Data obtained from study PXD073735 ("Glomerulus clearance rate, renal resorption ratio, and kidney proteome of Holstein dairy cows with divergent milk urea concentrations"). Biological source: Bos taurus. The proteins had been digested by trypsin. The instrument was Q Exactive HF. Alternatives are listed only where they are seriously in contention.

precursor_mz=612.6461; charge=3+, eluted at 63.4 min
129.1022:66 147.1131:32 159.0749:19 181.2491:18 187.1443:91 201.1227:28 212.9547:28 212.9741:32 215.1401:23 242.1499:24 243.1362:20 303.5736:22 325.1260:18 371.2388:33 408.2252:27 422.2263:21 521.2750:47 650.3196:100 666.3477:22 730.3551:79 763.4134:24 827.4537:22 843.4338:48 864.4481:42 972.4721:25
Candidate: TIRPM(+15.99)DIETIEGSVMK (confident)
Chemical formula: C77H134N20O27S2
Monoisotopic mass: 1834.9169 Da
Precursor mass error: -0.2 ppm
Cleavages seen: 9 of 15
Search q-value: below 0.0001
Protein: Pyruvate dehydrogenase E1 component subunit beta, mitochondrial (PDHB, P11966)
Location: 270-285
Measured neutral mass: 1834.916 Da
Peak assignments:
ion	m/z
y1	147.1131
y5	521.2750
y6	650.3196
y7	763.4134
y8	864.4481
b2	215.1401
b3	371.2388
b6	730.3551
b7	843.4338
b7++	422.2263
b8	972.4721
y1-H2O	129.1022
a2	187.1443
internal IE	243.1362